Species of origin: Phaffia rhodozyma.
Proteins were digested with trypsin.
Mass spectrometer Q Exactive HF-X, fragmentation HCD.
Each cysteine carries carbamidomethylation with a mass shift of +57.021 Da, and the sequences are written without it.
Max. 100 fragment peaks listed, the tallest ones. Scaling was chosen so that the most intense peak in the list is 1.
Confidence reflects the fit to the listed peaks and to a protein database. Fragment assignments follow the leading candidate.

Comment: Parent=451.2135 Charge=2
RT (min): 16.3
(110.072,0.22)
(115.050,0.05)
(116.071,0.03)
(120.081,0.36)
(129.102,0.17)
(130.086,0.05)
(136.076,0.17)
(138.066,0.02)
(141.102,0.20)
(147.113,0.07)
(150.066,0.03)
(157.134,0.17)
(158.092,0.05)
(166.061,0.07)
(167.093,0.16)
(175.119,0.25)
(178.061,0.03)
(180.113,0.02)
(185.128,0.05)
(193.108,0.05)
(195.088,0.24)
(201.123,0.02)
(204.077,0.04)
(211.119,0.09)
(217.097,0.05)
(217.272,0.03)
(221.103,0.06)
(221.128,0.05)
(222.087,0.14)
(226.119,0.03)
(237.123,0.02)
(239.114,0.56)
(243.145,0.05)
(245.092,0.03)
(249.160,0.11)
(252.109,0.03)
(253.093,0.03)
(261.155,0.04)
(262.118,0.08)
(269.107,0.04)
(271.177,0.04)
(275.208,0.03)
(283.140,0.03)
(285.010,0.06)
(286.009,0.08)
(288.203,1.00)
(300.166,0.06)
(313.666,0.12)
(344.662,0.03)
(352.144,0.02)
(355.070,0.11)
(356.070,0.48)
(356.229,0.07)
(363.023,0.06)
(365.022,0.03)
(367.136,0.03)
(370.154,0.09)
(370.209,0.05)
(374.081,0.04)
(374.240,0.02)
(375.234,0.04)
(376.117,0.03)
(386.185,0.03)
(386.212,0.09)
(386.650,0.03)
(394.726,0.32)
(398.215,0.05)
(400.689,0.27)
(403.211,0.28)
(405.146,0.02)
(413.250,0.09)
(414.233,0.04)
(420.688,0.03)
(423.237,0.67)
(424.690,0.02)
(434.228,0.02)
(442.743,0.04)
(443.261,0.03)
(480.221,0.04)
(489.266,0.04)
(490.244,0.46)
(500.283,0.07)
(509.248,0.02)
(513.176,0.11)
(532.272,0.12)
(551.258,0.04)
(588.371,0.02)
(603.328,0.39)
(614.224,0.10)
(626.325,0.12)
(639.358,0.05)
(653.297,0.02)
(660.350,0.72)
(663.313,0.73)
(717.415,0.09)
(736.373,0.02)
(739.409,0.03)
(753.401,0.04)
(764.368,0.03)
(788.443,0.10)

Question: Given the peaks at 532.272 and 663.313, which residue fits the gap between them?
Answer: Delta = 131.041; match: methionine (M) (residue mass 131.040).

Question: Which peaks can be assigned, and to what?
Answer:
175.119,y1+ +R
288.203,y2+ +L
532.272,y4+ +ED
663.313,y5+ +M
400.689,y6++ +H
239.114,b2+ +TH
370.154,b3+ +M
614.224,b5+ +ED
158.092,y1-NH3+
271.177,y2-NH3+
221.103,b2-H2O+
352.144,b3-H2O+
211.119,a2+
376.117,internal-MED
513.176,internal-HMED
110.072,imm. H

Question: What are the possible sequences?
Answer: {"THMEDLR": "probable"}
Another precursor seems to contribute: YLHDNIK, 2+, precursor 451.74. Ions: y1+ 147.113, y3+ 374.240, y4+ 489.266, y5+ 626.325, y6+ 739.409